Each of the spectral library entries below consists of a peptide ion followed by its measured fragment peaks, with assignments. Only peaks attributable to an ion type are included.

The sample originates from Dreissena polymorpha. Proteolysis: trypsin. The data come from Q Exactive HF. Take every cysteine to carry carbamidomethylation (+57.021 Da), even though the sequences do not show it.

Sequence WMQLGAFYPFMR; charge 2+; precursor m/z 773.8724
120.0807 60 imm F
136.0755 49 imm Y
159.0917 47 imm W
171.1125 6 internal LG
175.1187 52 y1
245.1299 8 internal PF
260.1046 7 internal MQ
290.1325 36 a2
318.1263 10 b2
446.1847 24 b3
533.2571 11 y4-NH3
550.2808 41 y4
713.3428 28 y5
860.4080 33 y6
931.4548 25 y7
988.4724 100 y8
1101.5505 55 y9
1212.5776 10 y10-NH3
1229.6165 30 y10
1360.6559 8 y11
Confidence in the match: 0.99

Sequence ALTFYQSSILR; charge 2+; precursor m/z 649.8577
101.0716 5 imm Q
112.0865 4 imm R-NH3
120.0808 72 imm F
136.0757 70 imm Y
157.1335 81 a2
158.0921 4 y1-NH3
173.1276 6 internal SI-CO
175.1187 35 y1
185.1284 56 b2
187.1437 4 internal LT-CO
201.1234 5 internal SI
215.1384 5 internal LT
221.1281 59 internal TF-CO
231.1119 5 internal TF-H2O
249.1233 25 internal TF
268.1661 35 b3-H2O
286.1773 24 b3
288.2023 7 y2
292.1292 7 internal YQ
415.2299 6 b4-H2O
488.3156 16 y4
575.3512 49 y5
686.3875 7 y6-NH3
703.4108 69 y6
866.4725 100 y7
1013.5378 58 y8
1114.5868 56 y9
Confidence in the match: 0.99

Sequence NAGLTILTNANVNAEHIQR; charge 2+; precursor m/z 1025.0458
158.0925 4 a2
169.0603 4 b2-NH3
175.1177 15 y1
186.0878 39 b2
187.1440 4 internal LT-CO
197.1277 3 internal LT-H2O
215.1380 10 internal LT
226.0817 2 b3-NH3
243.1083 45 b3
254.1486 8 internal GLT-H2O
272.1576 7 internal GLT
303.1784 13 y2
328.1961 3 a4
343.1963 2 internal AGLT
356.1920 17 b4
416.2594 10 y3
439.2299 44 b5-H2O
440.2200 16 b5-NH3
457.2397 20 b5
552.3130 28 b6-H2O
553.3186 41 y4
570.3260 9 b6
666.3846 3 b7-NH3
682.3586 11 y5
753.3931 10 y6
808.4153 3 b16-H2O 2+
850.4188 3 y7-NH3
867.4418 28 y7
966.5140 13 y8
1016.5214 4 precursor-NH3 2+
1080.5540 35 y9
1151.5886 34 y10
1248.6013 8 y11-NH3
1265.6327 57 y11
1349.6523 13 y12-NH3
1366.6809 100 y12
1461.7529 7 y13-H2O
1462.7362 13 y13-NH3
1479.7670 87 y13
1592.8428 25 y14
1676.8535 3 y15-NH3
1693.8962 25 y15
Confidence in the match: 0.99

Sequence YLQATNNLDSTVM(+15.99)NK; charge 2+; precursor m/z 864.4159
129.1024 44 y1-H2O
136.0753 75 imm Y
147.1132 11 y1
200.1024 11 internal QA
242.1489 14 internal LQ
249.1595 100 a2
261.1555 34 y2
277.1550 18 b2
405.2131 37 b3
408.1899 52 y3
443.2614 16 y4-CH4SO
476.2477 12 b4
507.2578 18 y4
695.3351 16 y6
810.3639 46 y7
923.4512 18 y8
1252.5928 17 y11
1323.6031 13 y12
Confidence in the match: 0.99